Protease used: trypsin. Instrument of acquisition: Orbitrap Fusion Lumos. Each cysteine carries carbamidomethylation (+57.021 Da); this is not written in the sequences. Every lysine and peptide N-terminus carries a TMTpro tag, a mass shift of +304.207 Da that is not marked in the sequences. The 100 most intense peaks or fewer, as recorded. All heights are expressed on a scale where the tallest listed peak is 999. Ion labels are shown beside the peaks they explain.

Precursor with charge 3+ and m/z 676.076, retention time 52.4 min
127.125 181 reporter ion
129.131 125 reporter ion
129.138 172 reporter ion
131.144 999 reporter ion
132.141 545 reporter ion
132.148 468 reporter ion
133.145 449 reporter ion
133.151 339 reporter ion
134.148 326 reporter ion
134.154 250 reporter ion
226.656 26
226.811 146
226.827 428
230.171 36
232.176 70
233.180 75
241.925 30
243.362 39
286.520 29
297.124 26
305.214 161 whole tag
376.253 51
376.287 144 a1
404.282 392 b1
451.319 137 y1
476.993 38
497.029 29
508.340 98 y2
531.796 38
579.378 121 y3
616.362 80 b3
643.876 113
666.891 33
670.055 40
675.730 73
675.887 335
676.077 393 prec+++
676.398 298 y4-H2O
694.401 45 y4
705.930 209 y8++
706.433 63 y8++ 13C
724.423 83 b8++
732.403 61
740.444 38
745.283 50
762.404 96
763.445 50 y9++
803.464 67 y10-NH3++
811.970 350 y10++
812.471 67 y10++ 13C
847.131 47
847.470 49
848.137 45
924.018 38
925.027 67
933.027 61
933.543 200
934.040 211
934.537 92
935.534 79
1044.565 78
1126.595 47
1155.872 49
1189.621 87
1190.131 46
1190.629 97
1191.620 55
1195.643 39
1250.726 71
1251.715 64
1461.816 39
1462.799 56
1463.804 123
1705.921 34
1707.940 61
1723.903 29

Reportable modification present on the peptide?
Yes, namely deamidation on N3.

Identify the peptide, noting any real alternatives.
1) VPN[+0.9840]GKNLDAGK | 99%

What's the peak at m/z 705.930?
The signal at m/z 705.930 is annotated y8++: the last 8 residues (GKNLDAGK), charge 2+.

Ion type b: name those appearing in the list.
b1, b3 and b8.

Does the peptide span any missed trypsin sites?
1, after K5.